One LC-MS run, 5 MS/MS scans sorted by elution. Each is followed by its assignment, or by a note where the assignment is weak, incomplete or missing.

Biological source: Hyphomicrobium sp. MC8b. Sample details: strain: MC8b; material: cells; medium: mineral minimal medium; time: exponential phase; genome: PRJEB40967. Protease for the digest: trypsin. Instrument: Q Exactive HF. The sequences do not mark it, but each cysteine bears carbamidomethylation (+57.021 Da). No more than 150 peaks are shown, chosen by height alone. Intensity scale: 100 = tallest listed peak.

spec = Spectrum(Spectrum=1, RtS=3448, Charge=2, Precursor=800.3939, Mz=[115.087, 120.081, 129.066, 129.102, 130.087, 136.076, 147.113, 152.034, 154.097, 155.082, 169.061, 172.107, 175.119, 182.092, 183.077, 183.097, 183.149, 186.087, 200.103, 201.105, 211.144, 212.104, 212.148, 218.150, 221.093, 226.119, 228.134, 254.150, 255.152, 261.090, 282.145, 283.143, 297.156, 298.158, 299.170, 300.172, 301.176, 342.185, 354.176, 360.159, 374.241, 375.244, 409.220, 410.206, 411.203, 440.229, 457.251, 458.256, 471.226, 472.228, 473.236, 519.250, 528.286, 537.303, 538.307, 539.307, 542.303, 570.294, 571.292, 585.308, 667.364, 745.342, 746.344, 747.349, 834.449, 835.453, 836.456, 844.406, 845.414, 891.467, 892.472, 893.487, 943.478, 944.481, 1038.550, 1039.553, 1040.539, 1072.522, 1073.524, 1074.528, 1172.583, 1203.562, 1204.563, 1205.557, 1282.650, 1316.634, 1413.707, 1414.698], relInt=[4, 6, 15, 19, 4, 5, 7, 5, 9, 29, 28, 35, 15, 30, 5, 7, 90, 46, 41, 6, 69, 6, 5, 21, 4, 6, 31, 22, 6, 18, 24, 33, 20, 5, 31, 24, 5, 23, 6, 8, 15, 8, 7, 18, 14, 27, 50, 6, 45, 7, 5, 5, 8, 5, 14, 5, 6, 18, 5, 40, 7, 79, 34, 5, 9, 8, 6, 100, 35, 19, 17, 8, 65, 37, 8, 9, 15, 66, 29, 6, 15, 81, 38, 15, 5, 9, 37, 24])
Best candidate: GQPLMEVVCGAPNAR via the M+1 peak, 99%
Monoisotopic mass: 1597.7705 Da; Bonds covered: 11 of 14; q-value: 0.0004; Order taken from the database: G1-Q2, P12-A14
Assignments:
* 175.119 = y1
* 457.251 = y4
* 528.286 = y5
* 585.308 = y6
* 745.342 = y7
* 844.406 = y8
* 943.478 = y9
* 1072.522 = y10
* 1203.562 = y11
* 1316.634 = y12
* 1413.707 = y13
* 186.087 = b2
* 283.143 = b3
* 440.229 = y4-NH3
* 169.061 = b2-NH3
* 129.066 = int GA
* 183.149 = int PL-CO
* 211.144 = int PL
* 212.104 = int PN
* 226.119 = int QP
* 261.090 = int ME
* 342.185 = int PLM
* 354.176 = int APNA
* 360.159 = int MEV
* 471.226 = int PLME
* 570.294 = int PLMEV
* 212.148 = int PL+i
* 458.256 = y4+i
* 472.228 = int PLME+i
* 571.292 = int PLMEV+i
* 746.344 = y7+i
* 747.349 = y7+2i
* 845.414 = y8+i
* 944.481 = y9+i
* 1073.524 = y10+i
* 1074.528 = y10+2i
* 1204.563 = y11+i
* 1205.557 = y11+2i
* 1414.698 = y13+i

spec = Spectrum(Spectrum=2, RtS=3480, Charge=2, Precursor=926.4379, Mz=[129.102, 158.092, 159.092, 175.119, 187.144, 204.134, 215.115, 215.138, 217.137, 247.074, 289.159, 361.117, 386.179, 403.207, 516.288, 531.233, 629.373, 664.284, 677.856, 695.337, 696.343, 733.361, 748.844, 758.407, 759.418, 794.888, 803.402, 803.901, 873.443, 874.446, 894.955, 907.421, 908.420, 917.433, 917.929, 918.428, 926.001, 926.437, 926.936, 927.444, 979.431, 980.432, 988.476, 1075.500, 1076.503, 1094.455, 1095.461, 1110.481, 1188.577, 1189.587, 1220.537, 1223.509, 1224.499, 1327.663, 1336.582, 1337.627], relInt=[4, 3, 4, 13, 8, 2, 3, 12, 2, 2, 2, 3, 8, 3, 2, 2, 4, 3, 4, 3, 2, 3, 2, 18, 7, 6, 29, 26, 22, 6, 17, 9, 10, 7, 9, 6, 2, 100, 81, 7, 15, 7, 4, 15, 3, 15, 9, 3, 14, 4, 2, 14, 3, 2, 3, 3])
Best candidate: unidentified

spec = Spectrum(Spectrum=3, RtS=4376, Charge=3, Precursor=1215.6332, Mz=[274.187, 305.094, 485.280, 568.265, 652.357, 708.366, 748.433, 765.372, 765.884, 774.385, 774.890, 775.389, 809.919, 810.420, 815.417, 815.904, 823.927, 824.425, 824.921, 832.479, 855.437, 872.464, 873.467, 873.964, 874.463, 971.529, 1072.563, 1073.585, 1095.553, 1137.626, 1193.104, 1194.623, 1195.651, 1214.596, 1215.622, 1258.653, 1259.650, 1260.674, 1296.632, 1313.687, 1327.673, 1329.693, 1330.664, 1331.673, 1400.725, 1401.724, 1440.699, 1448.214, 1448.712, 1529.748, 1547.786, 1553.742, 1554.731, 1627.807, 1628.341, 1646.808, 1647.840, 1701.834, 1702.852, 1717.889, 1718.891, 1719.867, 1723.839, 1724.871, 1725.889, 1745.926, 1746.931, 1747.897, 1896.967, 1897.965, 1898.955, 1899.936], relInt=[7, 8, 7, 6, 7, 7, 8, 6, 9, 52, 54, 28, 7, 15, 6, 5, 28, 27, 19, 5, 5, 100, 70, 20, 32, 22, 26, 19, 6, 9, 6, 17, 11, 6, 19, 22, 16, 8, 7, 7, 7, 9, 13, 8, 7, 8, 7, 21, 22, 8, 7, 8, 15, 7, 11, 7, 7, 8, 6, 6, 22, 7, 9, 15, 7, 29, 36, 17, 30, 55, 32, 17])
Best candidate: LGTGRPHLSFAGHTDVVPVGNEAAWTVPPFAGEVR via the M+3 peak, 70%; or LGTGRPHLSFAGHTDVVPVGN(deam)EAAWTVPPFAGEVR via the M+2 peak, 20%
The 1 Da shift has two readings: isotope or deamidation.
Assignments under the best match:
* 274.187 = y2
* 872.464 = y8
* 971.529 = y9
* 1072.563 = y10
* 1258.653 = y11
* 1329.693 = y12
* 1400.725 = y13
* 1529.748 = y14
* 1896.967 = y18
* 485.280 = b5
* 832.479 = b8
* 1137.626 = b11
* 1194.623 = b12
* 1547.786 = b15
* 774.385 = b15²⁺
* 1646.808 = b16
* 823.927 = b16²⁺
* 1745.926 = b17
* 855.437 = y8-NH3
* 1313.687 = b13-H2O
* 708.366 = b14-NH3²⁺
* 765.372 = b15-H2O²⁺
* 765.884 = b15-NH3²⁺
* 815.417 = b16-NH3²⁺
* 1327.673 = b26-NH3²⁺
* 774.890 = b15²⁺+i
* 775.389 = b15²⁺+2i
* 824.425 = b16²⁺+i
* 824.921 = b16²⁺+2i
* 873.467 = y8+i
* 874.463 = y8+2i
* 1259.650 = y11+i
* 1401.724 = y13+i
* 1746.931 = b17+i
* 1897.965 = y18+i
* 1898.955 = y18+2i

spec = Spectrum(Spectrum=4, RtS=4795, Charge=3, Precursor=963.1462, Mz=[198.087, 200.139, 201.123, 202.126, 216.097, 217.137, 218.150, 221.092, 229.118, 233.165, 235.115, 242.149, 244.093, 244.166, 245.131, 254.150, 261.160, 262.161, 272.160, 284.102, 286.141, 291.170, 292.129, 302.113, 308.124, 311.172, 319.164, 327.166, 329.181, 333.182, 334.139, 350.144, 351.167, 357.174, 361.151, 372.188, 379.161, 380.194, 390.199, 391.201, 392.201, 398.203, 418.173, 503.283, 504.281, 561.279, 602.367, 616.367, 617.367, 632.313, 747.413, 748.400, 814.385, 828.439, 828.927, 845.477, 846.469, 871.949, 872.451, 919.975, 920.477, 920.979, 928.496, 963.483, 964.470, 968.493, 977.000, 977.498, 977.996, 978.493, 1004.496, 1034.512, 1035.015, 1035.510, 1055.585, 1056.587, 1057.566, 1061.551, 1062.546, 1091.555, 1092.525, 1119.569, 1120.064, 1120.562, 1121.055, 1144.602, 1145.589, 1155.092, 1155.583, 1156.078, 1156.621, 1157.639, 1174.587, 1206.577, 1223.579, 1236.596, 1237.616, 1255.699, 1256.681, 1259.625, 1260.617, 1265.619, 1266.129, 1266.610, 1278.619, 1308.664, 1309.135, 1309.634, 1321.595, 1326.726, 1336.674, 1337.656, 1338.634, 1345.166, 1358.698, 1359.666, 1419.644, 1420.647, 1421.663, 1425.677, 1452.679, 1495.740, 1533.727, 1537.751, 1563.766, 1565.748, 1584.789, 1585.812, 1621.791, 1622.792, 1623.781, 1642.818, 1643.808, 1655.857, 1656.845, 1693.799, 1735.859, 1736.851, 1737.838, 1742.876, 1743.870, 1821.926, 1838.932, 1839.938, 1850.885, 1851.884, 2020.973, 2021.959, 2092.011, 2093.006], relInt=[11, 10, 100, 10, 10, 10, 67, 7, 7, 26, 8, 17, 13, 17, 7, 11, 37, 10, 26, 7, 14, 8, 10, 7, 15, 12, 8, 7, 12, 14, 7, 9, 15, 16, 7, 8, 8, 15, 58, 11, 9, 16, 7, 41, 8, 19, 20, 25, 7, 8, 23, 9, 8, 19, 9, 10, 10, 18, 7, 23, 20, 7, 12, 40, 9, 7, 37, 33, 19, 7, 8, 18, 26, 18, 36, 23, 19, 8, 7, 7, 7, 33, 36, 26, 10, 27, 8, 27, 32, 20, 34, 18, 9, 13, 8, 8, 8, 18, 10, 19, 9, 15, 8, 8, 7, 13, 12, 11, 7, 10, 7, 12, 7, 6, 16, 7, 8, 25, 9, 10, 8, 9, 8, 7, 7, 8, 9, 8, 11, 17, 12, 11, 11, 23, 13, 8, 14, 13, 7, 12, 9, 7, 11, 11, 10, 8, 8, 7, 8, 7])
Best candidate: no reliable match

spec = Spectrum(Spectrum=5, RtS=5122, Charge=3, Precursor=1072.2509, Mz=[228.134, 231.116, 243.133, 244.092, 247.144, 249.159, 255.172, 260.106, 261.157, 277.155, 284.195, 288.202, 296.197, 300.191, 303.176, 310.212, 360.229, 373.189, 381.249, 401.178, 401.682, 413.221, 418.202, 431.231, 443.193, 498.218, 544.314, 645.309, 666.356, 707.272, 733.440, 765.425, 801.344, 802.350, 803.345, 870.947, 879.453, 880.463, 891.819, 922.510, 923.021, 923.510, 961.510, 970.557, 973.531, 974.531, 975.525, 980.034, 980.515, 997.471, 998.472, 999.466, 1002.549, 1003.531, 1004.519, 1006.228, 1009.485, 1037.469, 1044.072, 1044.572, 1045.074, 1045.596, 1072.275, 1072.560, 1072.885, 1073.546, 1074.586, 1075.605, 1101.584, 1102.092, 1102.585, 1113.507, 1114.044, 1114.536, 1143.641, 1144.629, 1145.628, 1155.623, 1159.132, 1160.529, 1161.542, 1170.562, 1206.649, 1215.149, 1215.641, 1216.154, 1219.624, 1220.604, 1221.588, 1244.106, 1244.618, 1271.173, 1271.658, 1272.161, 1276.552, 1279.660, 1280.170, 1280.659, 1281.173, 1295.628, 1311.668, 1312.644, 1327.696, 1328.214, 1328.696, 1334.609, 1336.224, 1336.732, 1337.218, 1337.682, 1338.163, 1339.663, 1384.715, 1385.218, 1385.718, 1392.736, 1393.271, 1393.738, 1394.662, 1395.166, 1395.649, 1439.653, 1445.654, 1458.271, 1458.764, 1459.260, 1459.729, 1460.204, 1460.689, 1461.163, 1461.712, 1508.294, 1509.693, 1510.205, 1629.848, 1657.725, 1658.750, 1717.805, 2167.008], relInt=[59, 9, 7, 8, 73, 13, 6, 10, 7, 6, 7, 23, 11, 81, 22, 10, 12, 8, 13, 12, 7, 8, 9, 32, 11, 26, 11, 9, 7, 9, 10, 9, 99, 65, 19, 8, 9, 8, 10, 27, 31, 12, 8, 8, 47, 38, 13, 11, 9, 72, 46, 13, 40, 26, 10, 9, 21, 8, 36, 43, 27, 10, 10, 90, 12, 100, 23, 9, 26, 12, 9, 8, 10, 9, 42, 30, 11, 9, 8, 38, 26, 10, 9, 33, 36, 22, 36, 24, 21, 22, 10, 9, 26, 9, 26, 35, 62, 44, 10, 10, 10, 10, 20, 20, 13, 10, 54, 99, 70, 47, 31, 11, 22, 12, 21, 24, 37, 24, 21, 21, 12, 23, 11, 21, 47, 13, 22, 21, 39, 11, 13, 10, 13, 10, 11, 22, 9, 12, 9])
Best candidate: SLVMILENLS(fo)KDEILERELATGAPILYR, 40%
Assignments:
* 922.510 = y16²⁺
* 980.034 = y17²⁺
* 1044.072 = y18²⁺
* 1101.584 = y19²⁺
* 1215.149 = y21²⁺
* 1279.660 = y22²⁺
* 1336.224 = y23²⁺
* 1392.736 = y24²⁺
* 1458.271 = y25²⁺
* 300.191 = b3
* 431.231 = b4
* 544.314 = b5
* 1206.649 = y21-NH3²⁺
* 1271.173 = y22-NH3²⁺
* 1327.696 = y23-NH3²⁺
* 413.221 = b4-H2O
* 1044.572 = y18²⁺+i
* 1045.074 = y18²⁺+2i
* 1102.092 = y19²⁺+i
* 1102.585 = y19²⁺+2i
* 1215.641 = y21²⁺+i
* 1280.170 = y22²⁺+i
* 1336.732 = y23²⁺+i
* 1458.764 = y25²⁺+i
* 1459.260 = y25²⁺+2i